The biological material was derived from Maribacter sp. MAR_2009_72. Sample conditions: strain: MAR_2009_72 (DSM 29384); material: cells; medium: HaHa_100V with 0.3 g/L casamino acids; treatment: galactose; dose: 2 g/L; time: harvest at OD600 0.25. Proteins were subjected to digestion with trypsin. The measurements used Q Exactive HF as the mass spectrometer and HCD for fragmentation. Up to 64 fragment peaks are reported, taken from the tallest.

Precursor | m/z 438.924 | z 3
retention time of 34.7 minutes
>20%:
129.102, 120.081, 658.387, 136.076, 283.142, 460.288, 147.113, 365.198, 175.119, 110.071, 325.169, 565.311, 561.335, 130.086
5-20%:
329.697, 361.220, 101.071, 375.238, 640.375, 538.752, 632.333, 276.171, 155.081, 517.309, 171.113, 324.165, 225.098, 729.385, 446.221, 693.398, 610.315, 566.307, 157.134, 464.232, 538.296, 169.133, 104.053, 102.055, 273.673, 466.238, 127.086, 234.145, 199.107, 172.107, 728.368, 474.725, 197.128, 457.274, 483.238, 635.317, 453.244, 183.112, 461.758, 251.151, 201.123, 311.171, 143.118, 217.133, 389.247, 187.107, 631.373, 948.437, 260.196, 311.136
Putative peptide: FKVPGQPTVSVR
Reliability: almost certain
Matched intensity: 37%
Bond coverage: 7 of 11
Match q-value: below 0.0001
Labelled peaks: 120.081 (imm(F)), 658.387 (y6), 283.142 (int(PGQ)), 460.288 (y4), 175.119 (y1), 561.335 (y5), 329.697 (y6(2+)), 361.220 (y3), 101.071 (imm(Q)), 375.238 (b3), 640.375 (y6-H2O), 276.171 (b2), 172.107 (y3-H2O(2+)), 461.758 (y9-H2O(2+))